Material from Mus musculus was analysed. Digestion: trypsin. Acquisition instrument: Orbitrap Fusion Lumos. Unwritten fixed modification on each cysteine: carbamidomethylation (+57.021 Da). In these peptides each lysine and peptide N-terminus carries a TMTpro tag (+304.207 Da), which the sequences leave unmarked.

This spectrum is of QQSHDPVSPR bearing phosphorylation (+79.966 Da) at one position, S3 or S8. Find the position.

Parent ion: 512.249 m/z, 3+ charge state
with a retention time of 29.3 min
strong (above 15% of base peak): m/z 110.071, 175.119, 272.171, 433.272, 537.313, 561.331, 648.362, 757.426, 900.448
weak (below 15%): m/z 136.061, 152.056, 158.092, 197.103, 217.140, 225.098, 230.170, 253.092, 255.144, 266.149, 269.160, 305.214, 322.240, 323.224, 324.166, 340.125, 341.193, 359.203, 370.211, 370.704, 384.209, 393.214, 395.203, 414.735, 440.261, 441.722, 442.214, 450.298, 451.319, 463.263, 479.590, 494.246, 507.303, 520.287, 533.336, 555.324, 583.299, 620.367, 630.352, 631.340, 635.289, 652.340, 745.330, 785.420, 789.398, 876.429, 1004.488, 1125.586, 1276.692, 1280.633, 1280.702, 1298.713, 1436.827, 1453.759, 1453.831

The evidence from b4(2+) at 393.214, b3 at 648.362 and b5 at 900.448 fits S8 and not S3. The answer is S8, corresponding to QQSHDPVS(ph)PR.

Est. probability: 99%
Assignments: y1 (175.119); y2 (272.171); y5 (635.289); b1 (433.272); b2 (561.331); b3 (648.362); b4 (785.420); b4(2+) (393.214); b5 (900.448); y1-NH3 (158.092); y2-NH3 (255.144); y3-H3PO4 (341.193); y4-H3PO4 (440.261); y5-H3PO4 (537.313); y5-H3PO4(2+) (269.160); y6-H3PO4 (652.340); y7-H3PO4 (789.398); y7-H3PO4(2+) (395.203); y8-H3PO4 (876.429); y9-H3PO4 (1004.488); b3-H2O (630.352); b3-NH3 (631.340); b4-H2O(2+) (384.209); b5-H2O(2+) (441.722); b5-NH3(2+) (442.214); b8-H3PO4(2+) (583.299); a2 (533.336); a3 (620.367); a4 (757.426); p-H3PO4(3+) (479.590); internal-SH-CO (197.103); internal-SH (225.098); internal-HD (253.092); internal-SHD (340.125); immonium H (110.071); cleaved tag (305.214)